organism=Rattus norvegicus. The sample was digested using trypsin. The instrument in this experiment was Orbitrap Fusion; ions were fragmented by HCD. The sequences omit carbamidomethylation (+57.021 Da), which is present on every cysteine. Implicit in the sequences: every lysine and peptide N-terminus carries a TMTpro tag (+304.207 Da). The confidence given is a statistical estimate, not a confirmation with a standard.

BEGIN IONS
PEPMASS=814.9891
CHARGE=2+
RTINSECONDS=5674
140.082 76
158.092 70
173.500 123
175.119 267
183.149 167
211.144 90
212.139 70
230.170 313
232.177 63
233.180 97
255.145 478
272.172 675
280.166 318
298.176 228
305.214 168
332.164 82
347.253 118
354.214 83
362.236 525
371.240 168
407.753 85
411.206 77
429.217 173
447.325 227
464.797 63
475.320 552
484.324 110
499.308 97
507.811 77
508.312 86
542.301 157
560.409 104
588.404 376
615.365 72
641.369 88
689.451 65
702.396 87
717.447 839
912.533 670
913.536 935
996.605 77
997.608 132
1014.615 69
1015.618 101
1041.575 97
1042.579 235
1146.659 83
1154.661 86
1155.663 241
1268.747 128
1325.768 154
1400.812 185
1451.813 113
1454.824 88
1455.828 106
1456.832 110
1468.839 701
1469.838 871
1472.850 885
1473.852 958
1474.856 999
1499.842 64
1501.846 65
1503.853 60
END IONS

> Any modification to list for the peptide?
No modifications to list.

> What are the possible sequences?
GLIEPISMIVPR
Confidence: 99%

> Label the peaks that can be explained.
717.45 b4 | 272.17 y2 | 912.53 y8 | 475.32 b2 | 362.24 b1 | 255.15 y2-17 | 588.40 b3 | 280.17 int. PIS-18 | 175.12 y1 | 298.18 int. PIS | 447.33 a2 | 429.22 int. PISM | 371.24 y3 | 305.21 intact tag | 542.30 int. PISMI | 484.32 y4 | 560.41 a3 | 1041.58 y9 | 641.37 int. PISMIV | 702.40 y6 | 1154.66 y10 | 354.21 y3-17 | 332.16 int. ISM | 996.61 b7-18 | 615.37 y5 | 158.09 y1-17 | 1014.62 b7 | 689.45 a4

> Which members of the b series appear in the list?
b1, b2, b3, b4 and b7.

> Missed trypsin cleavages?
The peptide contains none.